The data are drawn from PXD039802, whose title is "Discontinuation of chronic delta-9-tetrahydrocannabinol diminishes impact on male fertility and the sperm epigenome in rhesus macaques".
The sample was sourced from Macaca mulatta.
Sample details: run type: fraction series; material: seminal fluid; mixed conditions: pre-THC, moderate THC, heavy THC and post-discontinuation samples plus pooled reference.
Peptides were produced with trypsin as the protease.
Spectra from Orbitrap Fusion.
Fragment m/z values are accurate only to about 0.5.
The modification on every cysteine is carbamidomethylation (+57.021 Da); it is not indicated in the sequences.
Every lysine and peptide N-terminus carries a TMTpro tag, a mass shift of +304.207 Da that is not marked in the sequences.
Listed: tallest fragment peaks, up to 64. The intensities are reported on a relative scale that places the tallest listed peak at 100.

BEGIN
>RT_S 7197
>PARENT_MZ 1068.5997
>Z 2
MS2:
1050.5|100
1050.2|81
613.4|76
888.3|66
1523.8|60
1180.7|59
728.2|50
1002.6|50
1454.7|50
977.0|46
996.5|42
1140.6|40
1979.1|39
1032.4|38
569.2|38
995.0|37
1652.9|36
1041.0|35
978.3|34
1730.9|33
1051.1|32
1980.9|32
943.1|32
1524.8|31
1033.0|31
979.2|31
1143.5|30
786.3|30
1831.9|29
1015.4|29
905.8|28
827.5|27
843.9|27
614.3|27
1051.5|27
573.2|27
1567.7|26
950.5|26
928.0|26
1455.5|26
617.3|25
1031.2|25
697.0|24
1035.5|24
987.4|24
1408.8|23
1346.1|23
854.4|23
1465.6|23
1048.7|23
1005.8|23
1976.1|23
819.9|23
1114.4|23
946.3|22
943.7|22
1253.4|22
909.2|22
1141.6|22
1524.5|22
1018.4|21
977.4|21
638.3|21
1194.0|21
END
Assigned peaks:
613.4,y5
728.2,y6
1140.6,y10
1454.7,y13
1567.7,y14
1730.9,y15
569.2,b2
996.5,b6
1180.7,b8
1408.8,b10
1523.8,b11
1652.9,b12
1050.5,b7-17
1831.9,b14-17
614.3,y5 isotope
1141.6,y10 isotope
1455.5,y13 isotope
Peptide candidates: {"TYINSLAILDDEPVIR": "secure, 99%"}
Chemical formula: C90[13C]7H159N21[15N]2O30
Cleavages seen: 8 of 15
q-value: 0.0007